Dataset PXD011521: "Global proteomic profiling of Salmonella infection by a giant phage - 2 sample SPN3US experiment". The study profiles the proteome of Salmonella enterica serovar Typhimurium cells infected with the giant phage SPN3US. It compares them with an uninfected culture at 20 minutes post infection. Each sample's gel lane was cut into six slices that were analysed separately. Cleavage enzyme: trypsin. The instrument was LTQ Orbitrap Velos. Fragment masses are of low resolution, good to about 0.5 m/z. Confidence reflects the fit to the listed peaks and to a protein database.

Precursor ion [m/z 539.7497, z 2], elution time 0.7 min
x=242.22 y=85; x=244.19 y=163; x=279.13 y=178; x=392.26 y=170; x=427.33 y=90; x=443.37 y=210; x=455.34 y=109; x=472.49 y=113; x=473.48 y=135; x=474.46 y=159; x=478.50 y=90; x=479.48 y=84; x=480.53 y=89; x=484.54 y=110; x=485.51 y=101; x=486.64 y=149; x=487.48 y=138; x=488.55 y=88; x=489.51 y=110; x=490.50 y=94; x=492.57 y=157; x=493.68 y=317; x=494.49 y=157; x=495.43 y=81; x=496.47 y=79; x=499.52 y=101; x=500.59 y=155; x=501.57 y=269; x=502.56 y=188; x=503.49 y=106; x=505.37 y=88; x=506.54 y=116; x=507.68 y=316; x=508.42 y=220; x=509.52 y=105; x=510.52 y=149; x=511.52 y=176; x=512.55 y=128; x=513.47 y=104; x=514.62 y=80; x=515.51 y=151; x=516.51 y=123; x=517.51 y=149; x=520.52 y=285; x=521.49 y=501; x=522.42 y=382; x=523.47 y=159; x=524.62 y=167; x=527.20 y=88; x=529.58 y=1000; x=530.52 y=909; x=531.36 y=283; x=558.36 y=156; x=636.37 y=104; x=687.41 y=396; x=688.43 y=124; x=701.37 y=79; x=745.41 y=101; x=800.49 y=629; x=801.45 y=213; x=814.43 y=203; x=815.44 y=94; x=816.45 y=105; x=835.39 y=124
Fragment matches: y2 (244.19); y4 (443.37); y5 (558.36); y6 (687.41); y7 (800.49); y8²⁺ (474.46); b2 (279.13); b3 (392.26); b5 (636.37); b7 (835.39); y6 M+1 (688.43); y7 M+1 (801.45)
Peptide matches:
#1 MM(+15.99)LEDAQPK (prob. 55%)
#2 M(+15.99)MLEDAQPK (prob. 35%)
These differ only in where the modification sits.